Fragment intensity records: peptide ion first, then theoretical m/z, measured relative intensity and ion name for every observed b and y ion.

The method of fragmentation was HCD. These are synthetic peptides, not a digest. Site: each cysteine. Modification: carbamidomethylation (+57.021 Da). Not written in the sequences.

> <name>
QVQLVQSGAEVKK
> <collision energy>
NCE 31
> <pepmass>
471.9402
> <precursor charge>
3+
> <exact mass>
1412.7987
147.1128 | 50.0 y1; 228.1343 | 27.0 b2; 275.2078 | 20.0 y2; 316.1923 | 7.0 y6²⁺; 356.1928 | 28.0 b3; 359.7083 | 16.0 y7²⁺
374.2762 | 13.0 y3; 423.7376 | 14.0 y8²⁺; 469.2769 | 36.0 b4; 473.2718 | 16.0 y9²⁺; 503.3188 | 10.0 y4; 529.8138 | 16.0 y10²⁺
568.3453 | 10.0 b5; 574.3559 | 10.0 y5; 593.8431 | 11.0 y11²⁺; 631.3774 | 33.0 y6; 718.4094 | 100.0 y7; 846.4680 | 31.0 y8
945.5364 | 8.0 y9

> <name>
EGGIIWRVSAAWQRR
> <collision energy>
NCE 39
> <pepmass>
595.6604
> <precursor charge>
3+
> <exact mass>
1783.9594
175.1190 | 100.0 y1; 187.0713 | 11.0 b2; 244.0928 | 23.0 b3; 323.1826 | 5.0 y4²⁺; 331.2201 | 4.0 y2; 357.1768 | 8.0 b4
358.7012 | 6.0 y5²⁺; 394.2197 | 4.0 y6²⁺; 437.7357 | 7.0 y7²⁺; 459.2786 | 6.0 y3; 487.2700 | 11.0 y8²⁺; 565.3205 | 5.0 y9²⁺
645.3580 | 6.0 y4; 658.3602 | 15.0 y10²⁺; 714.9022 | 17.0 y11²⁺; 716.3951 | 4.0 y5; 771.4442 | 5.0 y12²⁺; 799.9550 | 4.0 y13²⁺
805.9312 | 7.0 b14²⁺; 812.4413 | 3.0 b7; 828.4657 | 15.0 y14²⁺; 874.4642 | 3.0 y7; 973.5327 | 3.0 y8

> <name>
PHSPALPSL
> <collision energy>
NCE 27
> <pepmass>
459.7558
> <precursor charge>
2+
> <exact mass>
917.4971
132.1019 | 12.0 y1; 219.1339 | 18.0 y2; 235.1190 | 37.0 b2; 302.1661 | 3.0 b6²⁺; 316.1867 | 100.0 y3; 322.1510 | 17.0 b3
350.6925 | 8.0 b7²⁺; 394.2085 | 1.0 b8²⁺; 429.2708 | 3.0 y4; 490.2408 | 21.0 b5; 603.3250 | 88.0 b6; 787.4097 | 10.0 b8

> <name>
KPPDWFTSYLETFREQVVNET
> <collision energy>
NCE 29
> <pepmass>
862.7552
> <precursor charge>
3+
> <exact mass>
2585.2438
120.0655 | 14.0 y1; 226.1550 | 10.0 b2; 249.1081 | 13.0 y2; 363.1510 | 25.0 y3; 438.2347 | 12.0 b4; 462.2195 | 8.0 y4
561.2878 | 4.0 y5; 618.3084 | 3.0 b10²⁺; 624.3140 | 5.0 b5; 733.3535 | 3.0 b12²⁺; 771.3824 | 5.0 b6; 814.4017 | 5.0 y13²⁺
872.4301 | 5.0 b7; 884.9383 | 6.0 b14²⁺; 949.4596 | 23.0 b15²⁺; 959.4622 | 7.0 b8; 974.4902 | 7.0 y8; 1013.4889 | 58.0 b16²⁺
1063.0231 | 100.0 b17²⁺; 1112.5573 | 97.0 b18²⁺; 1121.5586 | 8.0 y9; 1122.5255 | 19.0 b9; 1169.5787 | 48.0 b19²⁺; 1222.6062 | 5.0 y10
1234.1001 | 10.0 b20²⁺; 1235.6095 | 5.0 b10; 1351.6488 | 4.0 y11; 1364.6521 | 4.0 b11

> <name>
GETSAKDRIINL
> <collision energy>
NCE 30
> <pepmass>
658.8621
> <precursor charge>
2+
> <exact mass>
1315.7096
132.1019 | 62.5 y1; 187.0713 | 68.8 b2; 246.1448 | 56.2 y2; 288.1190 | 25.0 b3; 423.2092 | 37.5 b8²⁺; 471.7902 | 18.8 y8²⁺
479.7513 | 37.5 b9²⁺; 515.3062 | 37.5 y9²⁺; 536.2933 | 75.0 b10²⁺; 565.8300 | 100.0 y10²⁺; 593.3148 | 56.2 b11²⁺; 630.3513 | 18.8 y11²⁺
743.4410 | 50.0 y6; 871.5359 | 68.8 y7; 942.5731 | 43.8 y8; 958.4952 | 25.0 b9; 1029.6051 | 25.0 y9; 1071.5793 | 37.5 b10
1130.6528 | 18.8 y10

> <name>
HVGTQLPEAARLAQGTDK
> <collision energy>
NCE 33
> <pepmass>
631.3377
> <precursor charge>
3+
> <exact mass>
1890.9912
147.1128 | 42.0 y1; 237.1346 | 99.0 b2; 262.1397 | 19.0 y2; 294.1561 | 6.0 b3; 363.1874 | 6.0 y3; 395.2037 | 4.0 b4
420.2089 | 14.0 y4; 515.7856 | 5.0 y10²⁺; 523.2623 | 17.0 b5; 548.2675 | 4.0 y5; 619.3046 | 7.0 y6; 628.8333 | 51.0 y12²⁺
636.3464 | 20.0 b6; 637.3542 | 5.0 b12²⁺; 672.8727 | 6.0 b13²⁺; 685.3754 | 19.0 y13²⁺; 732.3887 | 5.0 y7; 736.9020 | 4.0 b14²⁺
765.4128 | 5.0 b15²⁺; 799.9285 | 9.0 y15²⁺; 815.9366 | 6.0 b16²⁺; 828.4392 | 84.0 y16²⁺; 862.4418 | 6.0 b8; 873.4501 | 13.0 b17²⁺
877.9734 | 22.0 y17²⁺; 888.4897 | 4.0 y8; 959.5269 | 5.0 y9; 1030.5640 | 8.0 y10; 1159.6066 | 6.0 y11; 1160.6171 | 4.0 b11
1256.6593 | 100.0 y12; 1369.7434 | 9.0 y13

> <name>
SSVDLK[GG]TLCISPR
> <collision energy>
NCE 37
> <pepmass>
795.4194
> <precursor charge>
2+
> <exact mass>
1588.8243
175.0713 | 16.0 b2; 175.1190 | 8.0 y1; 272.1717 | 16.0 y2; 274.1397 | 2.0 b3; 359.2037 | 23.0 y3; 389.1667 | 22.0 b4
472.2878 | 10.0 y4; 502.2508 | 3.0 b5; 544.7977 | 4.0 y8²⁺; 632.3185 | 32.0 y5; 744.3887 | 4.0 b6; 745.4025 | 36.0 y6
846.4502 | 100.0 y7; 1088.5881 | 56.0 y8; 1201.6721 | 18.0 y9; 1316.6991 | 28.0 y10; 1415.7675 | 2.0 y11

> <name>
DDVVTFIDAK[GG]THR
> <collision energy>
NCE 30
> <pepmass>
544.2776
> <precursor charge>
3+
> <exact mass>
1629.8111
175.1190 | 12.0 y1; 231.0612 | 38.0 b2; 312.1779 | 7.0 y2; 328.1854 | 1.0 y4²⁺; 330.1296 | 34.0 b3; 363.7039 | 6.0 y5²⁺
413.2256 | 12.0 y3; 421.2174 | 7.0 y6²⁺; 429.1980 | 3.0 b4; 477.7594 | 25.0 y7²⁺; 530.2457 | 2.0 b5; 551.2936 | 39.0 y8²⁺
601.8174 | 100.0 y9²⁺; 651.3517 | 80.0 y10²⁺; 655.3634 | 10.0 y4; 700.8859 | 25.0 y11²⁺; 726.4006 | 21.0 y5; 758.3994 | 1.0 y12²⁺
841.4275 | 49.0 y6; 954.5115 | 27.0 y7; 1101.5800 | 11.0 y8; 1202.6277 | 6.0 y9

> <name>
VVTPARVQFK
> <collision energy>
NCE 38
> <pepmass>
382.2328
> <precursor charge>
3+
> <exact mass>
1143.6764
147.1128 | 61.0 y1; 199.1441 | 26.0 b2; 294.1812 | 39.0 y2; 300.1918 | 1.0 b3; 339.2083 | 2.0 y5²⁺; 374.7269 | 5.0 y6²⁺
422.2398 | 6.0 y3; 423.2532 | 63.0 y7²⁺; 473.7771 | 11.0 y8²⁺; 521.3082 | 9.0 y4; 677.4093 | 10.0 y5; 748.4464 | 50.0 y6
845.4992 | 100.0 y7; 946.5469 | 5.0 y8

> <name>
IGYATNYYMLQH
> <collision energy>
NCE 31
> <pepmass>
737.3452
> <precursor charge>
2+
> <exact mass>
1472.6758
156.0768 | 100.0 y1; 171.1128 | 26.0 b2; 284.1353 | 40.0 y2; 334.1761 | 78.0 b3; 397.2194 | 59.0 y3; 405.2133 | 12.0 b4
506.2609 | 6.0 b5; 528.2599 | 65.0 y4; 535.2422 | 3.0 y8²⁺; 620.3038 | 4.0 b6; 652.2924 | 3.0 y10²⁺; 691.3232 | 79.0 y5
783.3672 | 4.0 b7; 854.3865 | 47.0 y6; 968.4294 | 47.0 y7; 1069.4772 | 68.0 y8; 1140.5143 | 42.0 y9; 1303.5776 | 6.0 y10
1360.5990 | 22.0 y11

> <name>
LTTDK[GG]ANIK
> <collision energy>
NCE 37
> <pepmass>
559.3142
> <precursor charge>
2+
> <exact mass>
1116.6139
147.1128 | 46.0 y1; 215.1390 | 33.0 b2; 260.1969 | 14.0 y2; 374.2398 | 21.0 y3; 445.2769 | 42.0 y4; 687.4148 | 44.0 y5
802.4418 | 57.0 y6; 858.4316 | 9.0 b7; 903.4894 | 100.0 y7; 1004.5371 | 37.0 y8

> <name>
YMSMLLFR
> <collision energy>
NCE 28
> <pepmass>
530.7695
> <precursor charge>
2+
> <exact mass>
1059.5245
175.1190 | 2.0 y1; 295.1111 | 11.0 b2; 322.1874 | 4.0 y2; 382.1431 | 6.0 b3; 435.2714 | 7.0 y3; 548.3555 | 11.0 y4
679.3960 | 11.0 y5; 766.4280 | 100.0 y6; 897.4685 | 17.0 y7

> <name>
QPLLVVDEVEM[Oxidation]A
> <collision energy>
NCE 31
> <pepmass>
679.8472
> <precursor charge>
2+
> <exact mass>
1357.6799
226.1186 | 29.0 b2; 237.0903 | 100.0 y2; 339.2027 | 41.0 b3; 366.1329 | 48.0 y3; 452.2867 | 85.0 b4; 465.2014 | 13.0 y4
551.3552 | 77.0 b5; 650.4236 | 22.0 b6; 709.2709 | 8.0 y6; 765.4505 | 5.0 b7; 808.3393 | 13.0 y7; 894.4931 | 22.0 b8
907.4077 | 7.0 y8; 993.5615 | 16.0 b9; 1020.4918 | 3.0 y9; 1122.6041 | 11.0 b10

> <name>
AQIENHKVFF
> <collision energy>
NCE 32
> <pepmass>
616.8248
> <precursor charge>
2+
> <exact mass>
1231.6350
166.0863 | 22.0 y1; 200.1030 | 100.0 b2; 313.1547 | 35.0 y2; 313.1870 | 8.0 b3; 396.2136 | 2.0 y6²⁺; 411.2169 | 4.0 b7²⁺
442.2296 | 3.0 b4; 460.7511 | 16.0 b8²⁺; 517.2769 | 20.0 y8²⁺; 534.2853 | 9.0 b9²⁺; 540.3181 | 12.0 y4; 581.3062 | 3.0 y9²⁺
677.3770 | 10.0 y5; 791.4199 | 9.0 y6; 821.4265 | 19.0 b7; 920.4948 | 32.0 b8; 1033.5465 | 24.0 y8